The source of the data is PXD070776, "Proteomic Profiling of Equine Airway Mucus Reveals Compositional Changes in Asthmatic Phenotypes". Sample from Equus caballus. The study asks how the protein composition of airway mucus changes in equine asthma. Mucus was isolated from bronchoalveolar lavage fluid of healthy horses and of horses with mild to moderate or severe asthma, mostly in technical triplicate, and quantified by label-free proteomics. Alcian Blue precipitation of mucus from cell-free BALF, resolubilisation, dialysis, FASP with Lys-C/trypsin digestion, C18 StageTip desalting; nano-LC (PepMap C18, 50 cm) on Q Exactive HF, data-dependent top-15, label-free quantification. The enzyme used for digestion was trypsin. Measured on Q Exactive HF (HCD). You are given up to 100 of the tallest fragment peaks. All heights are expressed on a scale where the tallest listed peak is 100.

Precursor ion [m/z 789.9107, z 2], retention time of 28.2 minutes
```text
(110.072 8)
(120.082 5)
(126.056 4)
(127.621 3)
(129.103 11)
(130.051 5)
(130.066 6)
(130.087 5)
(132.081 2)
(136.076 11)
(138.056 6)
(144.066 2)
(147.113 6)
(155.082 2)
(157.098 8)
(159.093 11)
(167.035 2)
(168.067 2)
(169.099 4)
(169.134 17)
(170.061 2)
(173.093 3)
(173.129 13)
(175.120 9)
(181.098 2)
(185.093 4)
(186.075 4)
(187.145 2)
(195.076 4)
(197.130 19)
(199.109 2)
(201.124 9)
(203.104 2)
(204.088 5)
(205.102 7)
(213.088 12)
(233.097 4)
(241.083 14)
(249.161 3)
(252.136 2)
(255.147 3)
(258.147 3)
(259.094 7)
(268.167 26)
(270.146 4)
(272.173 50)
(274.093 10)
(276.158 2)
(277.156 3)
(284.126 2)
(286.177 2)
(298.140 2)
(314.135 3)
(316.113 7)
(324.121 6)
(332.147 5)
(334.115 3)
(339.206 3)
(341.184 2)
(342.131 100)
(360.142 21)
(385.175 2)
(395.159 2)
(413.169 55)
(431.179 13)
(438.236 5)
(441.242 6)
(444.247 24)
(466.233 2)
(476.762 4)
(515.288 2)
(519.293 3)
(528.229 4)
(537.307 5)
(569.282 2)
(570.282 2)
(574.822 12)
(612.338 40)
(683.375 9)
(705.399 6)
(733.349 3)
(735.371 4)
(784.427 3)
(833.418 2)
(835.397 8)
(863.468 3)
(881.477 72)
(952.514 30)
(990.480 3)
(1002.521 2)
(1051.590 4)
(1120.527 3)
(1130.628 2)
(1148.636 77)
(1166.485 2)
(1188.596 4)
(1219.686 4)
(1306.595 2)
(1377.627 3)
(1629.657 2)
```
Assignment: [Acetyl]-SETAPVAPTAPAPAEK, 0.99
PTMs: acetylation on the N-terminus
Monoisotopic mass: 1577.7937 Da
Mass error: +8.3 ppm
Share of listed intensity explained: 68%
Bonds covered: 14 of 15
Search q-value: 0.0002
Source protein: H1.3 linker histone, cluster member (H1-2, F6S2F8)
Organism: Equus caballus
Order not fixed by the main ion series: P13-A14
Peak assignments: y1-H2O (129.103), b1 (130.051), y1-NH3 (130.087), y1 (147.113), int TA-H2O (155.082), int AP (169.099), int PV-CO (169.134), int TA (173.093), int PT-H2O (181.098), int PV (197.130), int PT (199.109), b2-H2O (241.083), int TAP-H2O (252.136), y2-H2O (258.147), b2 (259.094), int APV (268.167), int TAP (270.146), y2 (276.158), int PAE (298.140), a3 (332.147), int APVA (339.206), int APTA (341.184), b3-H2O (342.131), b3 (360.142), b4-H2O (413.169), b4 (431.179), int PTAPA (438.236), y9²⁺ (441.242), y4 (444.247), int PAPAE (466.233), y10²⁺ (476.762), y5 (515.288), b5 (528.229), int PVAPTA (537.307), y12²⁺ (574.822), y6 (612.338), y7 (683.375), y8 (784.427), y9-H2O (863.468), y9 (881.477), y10 (952.514), y11 (1051.590), y12-H2O (1130.628), y12 (1148.636)